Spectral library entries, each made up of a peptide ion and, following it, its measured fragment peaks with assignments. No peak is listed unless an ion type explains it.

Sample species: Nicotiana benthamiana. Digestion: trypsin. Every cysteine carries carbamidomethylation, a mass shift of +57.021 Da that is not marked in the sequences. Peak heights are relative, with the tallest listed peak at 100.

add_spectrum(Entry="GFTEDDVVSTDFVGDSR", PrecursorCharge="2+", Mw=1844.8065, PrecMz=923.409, data=[(983.443,100,"y9"),(1082.511,51,"y10"),(764.312,25,"b7"),(434.197,21,"y4"),(863.379,19,"b8"),(795.366,17,"y7"),(896.416,15,"y8"),(680.333,14,"y6"),(647.233,13,"b6-H2O"),(736.317,11,"a7"),(746.302,10,"b7-H2O"),(665.243,10,"b6"),(417.180,7,"b4-H2O"),(1411.635,6,"y13"),(262.150,5,"y2"),(550.209,5,"b5"),(306.140,5,"b3"),(845.361,5,"b8-H2O"),(1181.574,5,"y11"),(965.429,4,"y9-H2O"),(533.273,4,"y5"),(637.245,3,"a6"),(231.098,3,"internal-TE"),(1064.505,3,"y10-H2O")])
Est. probability: 99%